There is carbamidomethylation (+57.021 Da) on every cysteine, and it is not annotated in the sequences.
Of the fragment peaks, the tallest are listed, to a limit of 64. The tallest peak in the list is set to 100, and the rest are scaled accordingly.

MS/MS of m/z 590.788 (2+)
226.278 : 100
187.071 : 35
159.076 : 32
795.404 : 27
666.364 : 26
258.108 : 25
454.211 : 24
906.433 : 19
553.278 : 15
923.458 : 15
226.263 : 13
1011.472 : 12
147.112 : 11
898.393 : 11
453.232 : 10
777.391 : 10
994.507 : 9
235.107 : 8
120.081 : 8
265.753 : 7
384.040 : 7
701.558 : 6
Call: DAAQELVCFK (very high)
Elemental formula: C51H81N13O17S | Intensity explained: 62% | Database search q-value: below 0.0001 | Source protein: Uncharacterized protein (CHLRE_03g197350v5, A0A2K3DYR4) | Measured neutral mass: 1179.561 Da
Labelled peaks:
120.08	immonium F
147.11	y1
159.08	a2
187.07	b2
258.11	b3
453.23	y7-H2O²⁺
454.21	y3
553.28	y4
666.36	y5
777.39	y6-H2O
795.40	y6
906.43	y7-NH3
923.46	y7
994.51	y8

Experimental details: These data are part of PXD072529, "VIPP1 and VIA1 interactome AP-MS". The study's record names Synechocystis sp. PCC 6803 and Chlamydomonas reinhardtii. The study identifies interaction partners of the chloroplast protein VIA1 and the thylakoid remodelling factor VIPP1, using FLAG and anti-VIPP1 co-immunoprecipitation with mass spectrometry in Chlamydomonas reinhardtii under standard and high light, in wild type and via1 backgrounds, with bead-only or untagged controls. A FLAG IP of a tagged VIA1 ortholog in Synechocystis sp. PCC 6803 tests conservation. Digitonin lysis, anti-VIPP1 (Protein A Dynabeads) or anti-FLAG M2 immunoprecipitation, SDS-PAGE, in-gel reduction, alkylation and trypsin digestion; nano-LC C18 with Orbitrap Exploris 480 FAIMS DDA or Orbitrap Astral DIA. Conditions of this sample: extract: co-immunoprecipitation eluate, in-gel trypsin digest. Digestion of the proteins employed trypsin. How were the ions fragmented? By HCD.